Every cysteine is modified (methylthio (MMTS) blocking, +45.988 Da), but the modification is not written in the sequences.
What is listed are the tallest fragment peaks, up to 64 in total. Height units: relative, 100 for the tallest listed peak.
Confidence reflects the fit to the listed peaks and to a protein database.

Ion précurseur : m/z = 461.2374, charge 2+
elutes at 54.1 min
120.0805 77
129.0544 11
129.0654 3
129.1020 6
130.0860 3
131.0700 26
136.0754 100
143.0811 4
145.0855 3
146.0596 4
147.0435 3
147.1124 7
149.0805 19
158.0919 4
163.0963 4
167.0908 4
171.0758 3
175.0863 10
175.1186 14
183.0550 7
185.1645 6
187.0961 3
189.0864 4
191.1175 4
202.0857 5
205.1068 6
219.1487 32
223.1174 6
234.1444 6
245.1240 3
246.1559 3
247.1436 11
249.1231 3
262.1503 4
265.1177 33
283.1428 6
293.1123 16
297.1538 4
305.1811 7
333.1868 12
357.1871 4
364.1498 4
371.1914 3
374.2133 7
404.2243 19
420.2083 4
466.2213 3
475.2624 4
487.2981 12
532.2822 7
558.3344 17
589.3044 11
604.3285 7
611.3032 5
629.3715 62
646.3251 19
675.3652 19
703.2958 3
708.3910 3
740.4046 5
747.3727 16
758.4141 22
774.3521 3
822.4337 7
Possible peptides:
1) YEAALQAR 0.90
Modifications: none | Formula: C40H64N12O13 | Calculated mass: 920.4716 Da | Error: -12.3 ppm | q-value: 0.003 | Specificity: one end was not made by the enzyme
Ions assigned: imm. Y at 136.08, y6+ at 629.37, a2+ at 265.12, y7+ at 758.41, y5+ at 558.33, b2+ at 293.11, b7+ at 747.37, y1+ at 175.12, y4+ at 487.30, y3+ at 374.21, y7-H2O+ at 740.40, AA internal at 143.08, b3+ at 364.15, y1-NH3+ at 158.09, y3-NH3+ at 357.19, y2+ at 246.16

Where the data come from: The biological material was derived from Marchantia polymorpha. Peptides were produced with trypsin as the protease. Fragmentation was carried out by HCD, with Orbitrap Exploris 480 as the instrument.